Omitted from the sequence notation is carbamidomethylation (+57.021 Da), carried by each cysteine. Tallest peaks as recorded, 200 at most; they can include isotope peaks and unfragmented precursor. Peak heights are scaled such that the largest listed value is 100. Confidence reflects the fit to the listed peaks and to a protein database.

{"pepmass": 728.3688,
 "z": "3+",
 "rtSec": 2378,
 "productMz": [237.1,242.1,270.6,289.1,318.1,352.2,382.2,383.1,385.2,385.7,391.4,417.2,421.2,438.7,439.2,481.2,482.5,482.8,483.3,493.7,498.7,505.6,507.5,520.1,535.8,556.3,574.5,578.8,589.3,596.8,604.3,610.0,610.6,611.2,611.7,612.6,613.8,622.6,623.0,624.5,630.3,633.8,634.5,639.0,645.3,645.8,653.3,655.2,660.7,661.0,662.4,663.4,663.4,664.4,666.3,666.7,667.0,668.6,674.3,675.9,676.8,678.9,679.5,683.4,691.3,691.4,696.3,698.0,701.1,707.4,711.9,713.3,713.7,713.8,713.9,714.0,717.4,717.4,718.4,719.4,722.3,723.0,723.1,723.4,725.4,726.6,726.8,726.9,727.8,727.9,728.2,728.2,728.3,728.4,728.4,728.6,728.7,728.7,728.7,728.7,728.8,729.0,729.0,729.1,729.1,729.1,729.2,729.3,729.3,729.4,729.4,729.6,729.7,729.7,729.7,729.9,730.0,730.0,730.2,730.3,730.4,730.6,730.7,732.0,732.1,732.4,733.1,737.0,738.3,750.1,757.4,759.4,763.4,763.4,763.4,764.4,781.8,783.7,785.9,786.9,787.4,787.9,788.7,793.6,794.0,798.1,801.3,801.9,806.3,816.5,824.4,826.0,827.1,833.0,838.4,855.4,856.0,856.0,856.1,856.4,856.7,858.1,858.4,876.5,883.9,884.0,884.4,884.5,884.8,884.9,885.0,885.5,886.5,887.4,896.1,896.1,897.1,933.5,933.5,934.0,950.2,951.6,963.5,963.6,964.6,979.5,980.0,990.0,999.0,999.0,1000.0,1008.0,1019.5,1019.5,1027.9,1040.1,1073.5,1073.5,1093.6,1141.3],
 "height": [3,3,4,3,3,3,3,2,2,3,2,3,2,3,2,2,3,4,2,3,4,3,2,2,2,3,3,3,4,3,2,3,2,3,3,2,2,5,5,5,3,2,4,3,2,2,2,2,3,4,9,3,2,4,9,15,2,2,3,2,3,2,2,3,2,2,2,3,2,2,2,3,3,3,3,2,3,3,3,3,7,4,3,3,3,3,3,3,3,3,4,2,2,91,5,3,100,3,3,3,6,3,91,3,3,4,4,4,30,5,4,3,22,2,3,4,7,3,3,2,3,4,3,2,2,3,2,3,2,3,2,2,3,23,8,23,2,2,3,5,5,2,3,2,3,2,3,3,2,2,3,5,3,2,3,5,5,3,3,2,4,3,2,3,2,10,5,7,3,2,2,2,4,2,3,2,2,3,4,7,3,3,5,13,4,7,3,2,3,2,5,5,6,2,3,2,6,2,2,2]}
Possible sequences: {"GEMVGHYLGEFSITYRPVK": "confident"}
Formula: C100H151N25O28S; Theoretical neutral mass: 2182.0881 Da; Precursor error: -1.6 ppm; Matched intensity: 11%; Bonds covered: 10 of 18; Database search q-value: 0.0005; Residues the ladder does not order: G1-E2, Y7-E10, Y15-K19
Ions assigned: 318.1 is b(3) | 417.2 is b(4) | 611.2 is b(6) | 662.4 is y(5) | 663.4 is y(5) 13C | 666.7 is y(17)+++ | 722.3 is p-H2O+++ | 763.4 is y(6) | 855.4 is y(14)++ | 876.5 is y(7) | 884.0 is y(15)++ | 933.5 is y(16)++ | 963.6 is y(8) | 964.6 is y(8) 13C | 1073.5 is b(10)

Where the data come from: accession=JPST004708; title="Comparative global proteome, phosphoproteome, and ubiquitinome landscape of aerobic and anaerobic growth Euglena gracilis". organism=Euglena gracilis. The sample: strain: NIES-48; material: cells; treatment: anaerobic (sealed, dark, no shaking, 2 days); medium: nitrogen-free modified Cramer-Myers medium pH 3.5; extract: K-epsilon-GG ubiquitin remnant peptide enrichment; method: timsTOF HT, 60 min gradient, DDA. Proteolysis was carried out with trypsin. Fragment tolerance: 0.5 m/z.